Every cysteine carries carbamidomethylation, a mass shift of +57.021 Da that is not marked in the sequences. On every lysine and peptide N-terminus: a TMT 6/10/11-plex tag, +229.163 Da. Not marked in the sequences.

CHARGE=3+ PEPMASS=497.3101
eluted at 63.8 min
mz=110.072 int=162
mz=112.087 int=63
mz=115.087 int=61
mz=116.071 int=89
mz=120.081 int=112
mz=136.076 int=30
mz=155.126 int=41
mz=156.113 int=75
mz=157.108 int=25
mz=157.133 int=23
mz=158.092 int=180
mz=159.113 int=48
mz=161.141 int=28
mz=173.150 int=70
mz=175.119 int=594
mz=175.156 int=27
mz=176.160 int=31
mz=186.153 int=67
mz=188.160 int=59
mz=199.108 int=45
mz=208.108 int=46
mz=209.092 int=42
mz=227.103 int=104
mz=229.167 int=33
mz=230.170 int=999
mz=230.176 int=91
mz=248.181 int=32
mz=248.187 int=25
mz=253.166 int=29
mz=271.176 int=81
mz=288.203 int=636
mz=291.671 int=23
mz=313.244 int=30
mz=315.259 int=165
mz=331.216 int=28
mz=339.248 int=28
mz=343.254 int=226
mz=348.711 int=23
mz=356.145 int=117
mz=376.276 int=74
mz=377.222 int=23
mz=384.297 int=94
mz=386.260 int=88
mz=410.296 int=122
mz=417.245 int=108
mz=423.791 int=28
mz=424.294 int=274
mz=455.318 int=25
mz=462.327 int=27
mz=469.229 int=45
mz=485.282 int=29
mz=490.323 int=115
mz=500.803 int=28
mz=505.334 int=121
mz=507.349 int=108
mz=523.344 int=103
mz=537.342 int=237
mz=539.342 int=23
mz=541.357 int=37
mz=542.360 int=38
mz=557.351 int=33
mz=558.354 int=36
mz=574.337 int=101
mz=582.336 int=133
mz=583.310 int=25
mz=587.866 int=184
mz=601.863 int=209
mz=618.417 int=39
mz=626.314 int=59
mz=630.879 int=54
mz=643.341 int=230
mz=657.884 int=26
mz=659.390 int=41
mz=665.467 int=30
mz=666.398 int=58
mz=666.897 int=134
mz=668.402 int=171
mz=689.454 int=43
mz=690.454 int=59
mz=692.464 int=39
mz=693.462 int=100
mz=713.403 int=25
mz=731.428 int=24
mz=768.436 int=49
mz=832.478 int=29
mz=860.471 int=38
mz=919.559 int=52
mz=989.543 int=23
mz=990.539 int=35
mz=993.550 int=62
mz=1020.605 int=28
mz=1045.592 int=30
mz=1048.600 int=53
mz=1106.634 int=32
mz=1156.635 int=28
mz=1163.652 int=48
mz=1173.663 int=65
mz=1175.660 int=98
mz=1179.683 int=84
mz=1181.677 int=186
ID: IFKPEELR (prob. 99%)
Mods: only the fixed ones | Calculated monoisotopic mass: 1488.9070 Da | Intensity explained: 51% | Backbone bonds with an ion: 6 of 7 | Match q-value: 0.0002 | Observed mass: 1488.908 Da | Residues whose order the peaks leave open: P4-E5
Peak annotations: 112.087 is immonium R-NH3 | 120.081 is immonium F | 157.108 is y1-H2O | 158.092 is y1-NH3 | 175.119 is y1 | 230.170 is tag ion | 271.176 is y2-NH3 | 288.203 is y2 | 315.259 is a1 | 343.254 is b1 | 356.145 is PEE internal | 417.245 is y3 | 424.294 is b3++ | 462.327 is a2 | 469.229 is PEEL internal | 490.323 is b2 | 500.803 is y6++ | 537.342 is b5++ | 574.337 is y7++ | 601.863 is b6++ | 626.314 is y5-NH3 | 643.341 is y5 | 713.403 is KPEE internal | 731.428 is FKPE internal

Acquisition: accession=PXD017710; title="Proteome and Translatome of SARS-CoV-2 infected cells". The sample under study is from Homo sapiens. Recorded for this sample: run type: fraction series; material: cells; fraction: 6. Proteins were digested with trypsin. How were the spectra acquired? On Q Exactive HF, using HCD.